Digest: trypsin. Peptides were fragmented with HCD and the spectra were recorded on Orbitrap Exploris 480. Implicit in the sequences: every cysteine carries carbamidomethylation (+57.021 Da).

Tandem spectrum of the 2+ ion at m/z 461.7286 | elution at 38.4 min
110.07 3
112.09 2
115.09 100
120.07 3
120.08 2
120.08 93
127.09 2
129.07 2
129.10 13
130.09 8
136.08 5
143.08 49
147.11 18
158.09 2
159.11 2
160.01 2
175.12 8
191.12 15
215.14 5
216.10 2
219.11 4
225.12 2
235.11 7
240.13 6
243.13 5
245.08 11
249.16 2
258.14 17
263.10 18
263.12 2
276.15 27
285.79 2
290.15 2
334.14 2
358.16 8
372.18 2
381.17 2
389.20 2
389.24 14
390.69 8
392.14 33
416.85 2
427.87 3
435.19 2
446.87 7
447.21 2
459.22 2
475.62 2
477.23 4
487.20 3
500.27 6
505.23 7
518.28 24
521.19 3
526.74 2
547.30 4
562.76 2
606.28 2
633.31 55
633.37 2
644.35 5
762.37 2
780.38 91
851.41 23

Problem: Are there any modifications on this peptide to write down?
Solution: No modification to report.

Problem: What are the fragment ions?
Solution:
a2	115.09
imm. F	120.08
y1-18	129.10
y1-17	130.09
b2	143.08
y1	147.11
AF-28 internal	191.12
EI-28 internal	215.14
AF internal	219.11
EI-18 internal	225.12
FD-28 internal	235.11
EI internal	243.13
DE internal	245.08
y2-18	258.14
FD internal	263.10
y2	276.15
b3	290.15
AFD internal	334.14
DEI internal	358.16
EIE internal	372.18
y3	389.24
y6^2+	390.69
FDE internal	392.14
DEIE internal	487.20
y4-18	500.27
FDEI internal	505.23
y4	518.28
y5	633.31
y6-18	762.37
y6	780.38
y7	851.41

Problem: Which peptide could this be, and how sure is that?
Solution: AAFDEIEK [confident, 99%]

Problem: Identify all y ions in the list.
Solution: y1, y2, y3, y4, y5, y6 and y7.